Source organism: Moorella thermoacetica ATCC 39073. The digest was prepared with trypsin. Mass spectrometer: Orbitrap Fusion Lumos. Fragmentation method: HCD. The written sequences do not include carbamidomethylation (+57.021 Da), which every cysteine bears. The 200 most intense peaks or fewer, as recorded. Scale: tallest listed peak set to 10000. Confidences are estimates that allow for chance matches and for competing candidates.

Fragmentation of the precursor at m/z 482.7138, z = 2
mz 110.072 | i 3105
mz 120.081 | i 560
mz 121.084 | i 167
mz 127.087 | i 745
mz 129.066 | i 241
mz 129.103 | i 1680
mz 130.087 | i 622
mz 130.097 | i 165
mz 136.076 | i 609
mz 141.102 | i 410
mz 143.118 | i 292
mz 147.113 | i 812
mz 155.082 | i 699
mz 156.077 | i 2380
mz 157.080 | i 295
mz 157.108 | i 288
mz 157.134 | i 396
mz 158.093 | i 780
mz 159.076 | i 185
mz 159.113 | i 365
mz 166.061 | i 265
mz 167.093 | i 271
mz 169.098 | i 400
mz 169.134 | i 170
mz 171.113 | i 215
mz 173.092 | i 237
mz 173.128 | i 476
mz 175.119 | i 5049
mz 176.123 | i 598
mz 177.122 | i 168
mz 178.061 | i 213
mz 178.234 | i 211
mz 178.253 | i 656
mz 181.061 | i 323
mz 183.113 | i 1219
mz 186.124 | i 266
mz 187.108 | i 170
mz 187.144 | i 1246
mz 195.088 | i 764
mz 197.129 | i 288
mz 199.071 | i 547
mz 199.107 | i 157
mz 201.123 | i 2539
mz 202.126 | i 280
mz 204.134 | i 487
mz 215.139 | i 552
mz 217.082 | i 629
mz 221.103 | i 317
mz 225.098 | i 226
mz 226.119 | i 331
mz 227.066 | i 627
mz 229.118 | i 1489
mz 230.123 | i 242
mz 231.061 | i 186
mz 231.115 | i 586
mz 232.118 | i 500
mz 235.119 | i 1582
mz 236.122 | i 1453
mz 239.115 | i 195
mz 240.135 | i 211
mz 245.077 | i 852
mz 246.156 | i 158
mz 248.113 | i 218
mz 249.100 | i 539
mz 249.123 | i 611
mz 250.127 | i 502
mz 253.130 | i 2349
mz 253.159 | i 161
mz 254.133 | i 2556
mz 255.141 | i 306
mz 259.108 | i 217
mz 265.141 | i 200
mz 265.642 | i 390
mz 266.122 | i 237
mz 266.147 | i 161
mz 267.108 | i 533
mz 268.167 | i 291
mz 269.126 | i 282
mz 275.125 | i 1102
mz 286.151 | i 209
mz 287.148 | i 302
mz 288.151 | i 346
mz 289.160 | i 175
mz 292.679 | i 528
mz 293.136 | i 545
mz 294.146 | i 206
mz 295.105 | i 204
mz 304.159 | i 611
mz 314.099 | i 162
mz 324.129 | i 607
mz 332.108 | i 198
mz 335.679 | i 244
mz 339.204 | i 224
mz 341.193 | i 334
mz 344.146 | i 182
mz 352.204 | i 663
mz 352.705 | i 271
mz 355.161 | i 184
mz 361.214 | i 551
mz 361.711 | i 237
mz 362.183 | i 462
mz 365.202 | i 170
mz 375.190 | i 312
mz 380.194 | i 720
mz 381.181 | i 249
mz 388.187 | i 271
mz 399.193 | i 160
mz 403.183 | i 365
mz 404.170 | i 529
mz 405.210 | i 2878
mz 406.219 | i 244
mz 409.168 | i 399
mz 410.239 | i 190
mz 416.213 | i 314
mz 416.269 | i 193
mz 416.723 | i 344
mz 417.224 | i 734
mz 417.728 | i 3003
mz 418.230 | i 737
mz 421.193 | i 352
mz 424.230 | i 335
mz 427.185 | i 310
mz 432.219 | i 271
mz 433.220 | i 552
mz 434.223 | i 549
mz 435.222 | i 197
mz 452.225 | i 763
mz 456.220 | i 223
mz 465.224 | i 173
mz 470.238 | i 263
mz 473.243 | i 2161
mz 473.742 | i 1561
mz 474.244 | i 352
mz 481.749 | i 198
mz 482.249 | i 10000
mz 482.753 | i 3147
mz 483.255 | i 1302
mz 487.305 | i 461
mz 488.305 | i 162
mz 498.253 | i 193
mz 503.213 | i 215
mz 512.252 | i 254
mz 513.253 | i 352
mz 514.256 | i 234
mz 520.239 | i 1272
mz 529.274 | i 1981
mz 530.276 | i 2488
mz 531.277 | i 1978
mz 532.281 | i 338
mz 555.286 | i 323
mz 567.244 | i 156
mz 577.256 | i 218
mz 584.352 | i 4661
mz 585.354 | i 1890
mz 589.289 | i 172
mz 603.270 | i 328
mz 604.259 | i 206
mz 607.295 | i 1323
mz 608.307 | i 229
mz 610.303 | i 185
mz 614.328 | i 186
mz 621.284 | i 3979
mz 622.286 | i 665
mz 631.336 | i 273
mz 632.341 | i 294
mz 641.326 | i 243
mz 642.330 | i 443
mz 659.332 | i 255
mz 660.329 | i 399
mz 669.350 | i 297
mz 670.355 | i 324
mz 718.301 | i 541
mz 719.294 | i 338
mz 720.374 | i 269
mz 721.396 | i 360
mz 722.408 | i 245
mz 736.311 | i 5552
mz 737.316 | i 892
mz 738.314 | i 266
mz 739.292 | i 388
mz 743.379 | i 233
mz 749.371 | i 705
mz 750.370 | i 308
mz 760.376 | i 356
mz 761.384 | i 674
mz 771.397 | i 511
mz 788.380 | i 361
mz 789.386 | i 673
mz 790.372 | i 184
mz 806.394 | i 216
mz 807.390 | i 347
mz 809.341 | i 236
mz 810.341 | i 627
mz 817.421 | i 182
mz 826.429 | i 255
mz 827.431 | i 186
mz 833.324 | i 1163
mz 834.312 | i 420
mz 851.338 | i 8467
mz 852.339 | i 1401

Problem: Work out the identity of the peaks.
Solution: 157.108 is y1-H2O; 158.093 is y1-NH3; 175.119 is y1; 176.123 is y1 M+1; 201.123 is a2; 202.126 is a2 M+1; 229.118 is b2; 230.123 is b2 M+1; 286.151 is y2-H2O; 304.159 is y2; 314.099 is DDT-H2O internal; 332.108 is DDT internal; 344.146 is b3; 388.187 is y3-NH3; 405.210 is y3; 427.185 is b4-H2O; 503.213 is y4-NH3; 520.239 is y4; 603.270 is y5-H2O; 604.259 is y5-NH3; 621.284 is y5; 622.286 is y5 M+1; 718.301 is y6-H2O; 736.311 is y6; 737.316 is y6 M+1; 738.314 is y6 M+2; 833.324 is y7-H2O; 834.312 is y7-NH3; 851.338 is y7; 852.339 is y7 M+1

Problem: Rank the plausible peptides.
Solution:
- IDDTDTER	99%
Looks chimeric with: GHEIPEAGR, 2+, precursor 483.24. Ions: 195.088 is b2; 324.129 is b3; 432.219 is y4; 529.274 is y5; 771.397 is y7